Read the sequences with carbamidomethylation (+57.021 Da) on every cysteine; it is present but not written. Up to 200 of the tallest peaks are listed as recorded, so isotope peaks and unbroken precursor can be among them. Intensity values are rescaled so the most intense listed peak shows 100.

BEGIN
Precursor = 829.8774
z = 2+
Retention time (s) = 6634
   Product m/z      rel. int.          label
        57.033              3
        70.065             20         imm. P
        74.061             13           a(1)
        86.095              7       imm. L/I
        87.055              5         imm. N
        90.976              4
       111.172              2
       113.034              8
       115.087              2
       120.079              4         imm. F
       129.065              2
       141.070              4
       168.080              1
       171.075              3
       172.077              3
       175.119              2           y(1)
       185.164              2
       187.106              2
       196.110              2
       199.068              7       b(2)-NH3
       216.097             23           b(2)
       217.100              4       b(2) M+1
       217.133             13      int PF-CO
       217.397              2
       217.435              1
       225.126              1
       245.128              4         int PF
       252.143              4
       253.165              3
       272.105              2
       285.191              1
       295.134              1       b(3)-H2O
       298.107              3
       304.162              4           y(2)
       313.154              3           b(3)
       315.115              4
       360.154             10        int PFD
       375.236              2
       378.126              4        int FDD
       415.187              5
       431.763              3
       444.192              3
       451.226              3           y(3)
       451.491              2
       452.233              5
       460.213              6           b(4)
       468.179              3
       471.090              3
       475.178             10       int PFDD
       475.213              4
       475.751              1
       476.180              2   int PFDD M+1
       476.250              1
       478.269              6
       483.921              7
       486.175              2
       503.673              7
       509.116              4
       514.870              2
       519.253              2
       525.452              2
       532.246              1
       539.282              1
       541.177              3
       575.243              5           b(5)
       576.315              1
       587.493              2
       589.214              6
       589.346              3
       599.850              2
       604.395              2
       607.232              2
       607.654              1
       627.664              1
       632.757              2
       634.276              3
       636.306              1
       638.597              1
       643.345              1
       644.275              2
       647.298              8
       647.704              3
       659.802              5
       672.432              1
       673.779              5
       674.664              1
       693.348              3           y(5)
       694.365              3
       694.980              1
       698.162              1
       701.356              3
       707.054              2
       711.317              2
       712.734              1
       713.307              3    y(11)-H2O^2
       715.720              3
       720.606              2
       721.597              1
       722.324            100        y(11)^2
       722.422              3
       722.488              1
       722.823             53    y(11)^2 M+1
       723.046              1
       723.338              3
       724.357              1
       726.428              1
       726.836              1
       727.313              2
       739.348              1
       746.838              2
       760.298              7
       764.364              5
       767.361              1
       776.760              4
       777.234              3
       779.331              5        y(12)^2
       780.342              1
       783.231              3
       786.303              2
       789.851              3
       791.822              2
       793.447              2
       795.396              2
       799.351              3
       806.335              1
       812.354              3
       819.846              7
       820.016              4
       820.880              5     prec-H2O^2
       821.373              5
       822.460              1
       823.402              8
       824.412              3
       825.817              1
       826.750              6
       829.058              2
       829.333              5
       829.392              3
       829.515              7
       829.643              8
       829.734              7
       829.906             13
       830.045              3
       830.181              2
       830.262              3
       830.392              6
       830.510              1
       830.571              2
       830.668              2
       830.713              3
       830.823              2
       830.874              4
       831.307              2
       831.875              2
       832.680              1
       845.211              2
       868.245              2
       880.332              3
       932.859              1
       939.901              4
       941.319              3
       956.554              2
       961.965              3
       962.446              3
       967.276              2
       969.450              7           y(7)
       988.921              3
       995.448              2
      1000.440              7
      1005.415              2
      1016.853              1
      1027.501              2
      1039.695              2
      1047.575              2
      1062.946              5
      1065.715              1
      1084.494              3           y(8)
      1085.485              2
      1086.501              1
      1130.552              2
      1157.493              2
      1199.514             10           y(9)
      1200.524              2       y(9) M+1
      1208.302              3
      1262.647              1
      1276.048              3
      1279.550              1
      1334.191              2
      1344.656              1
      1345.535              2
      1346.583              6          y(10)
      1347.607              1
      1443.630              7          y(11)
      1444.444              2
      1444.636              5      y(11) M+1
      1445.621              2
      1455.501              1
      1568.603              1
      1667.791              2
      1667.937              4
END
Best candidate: TNPFDDFEELFER (prob. 0.90)
Mods: none | Theoretical neutral mass: 1657.7260 Da | Mass error: +8.6 ppm | Backbone bonds with an ion: 10 of 12 | Organism: Haloferax mediterranei

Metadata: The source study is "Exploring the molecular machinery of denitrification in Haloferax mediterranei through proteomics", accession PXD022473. Sample origin: Haloferax mediterranei ATCC 33500. The digestion used trypsin. The method of fragmentation was CID.